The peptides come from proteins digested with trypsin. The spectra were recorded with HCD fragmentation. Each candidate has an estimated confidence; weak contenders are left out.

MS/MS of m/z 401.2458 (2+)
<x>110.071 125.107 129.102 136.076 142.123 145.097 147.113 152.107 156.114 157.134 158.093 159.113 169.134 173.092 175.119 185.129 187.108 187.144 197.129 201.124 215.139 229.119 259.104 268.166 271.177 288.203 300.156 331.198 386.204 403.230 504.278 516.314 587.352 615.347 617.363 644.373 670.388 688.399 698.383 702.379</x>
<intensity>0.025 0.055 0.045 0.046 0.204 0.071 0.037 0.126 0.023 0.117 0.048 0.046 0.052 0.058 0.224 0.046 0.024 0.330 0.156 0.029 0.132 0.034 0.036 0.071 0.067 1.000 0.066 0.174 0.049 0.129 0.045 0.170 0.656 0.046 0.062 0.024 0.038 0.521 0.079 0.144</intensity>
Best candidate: LTALDLR
ID confidence: confident, 99%
Monoisotopic mass: 800.4756 Da; Error: +1.8 ppm; Order not shown by the fragments: none
Peak labels: 175.119 y1, 288.203 y2, 403.230 y3, 516.314 y4, 587.352 y5, 688.399 y6, 215.139 b2, 158.093 y1-17, 271.177 y2-17, 386.204 y3-17, 670.388 y6-18, 197.129 b2-18, 268.166 b3-18, 187.144 a2, 145.097 internal TA-28, 157.134 internal AL-28, 173.092 internal TA, 185.129 internal AL, 201.124 internal LD-28, 229.119 internal LD, 300.156 internal ALD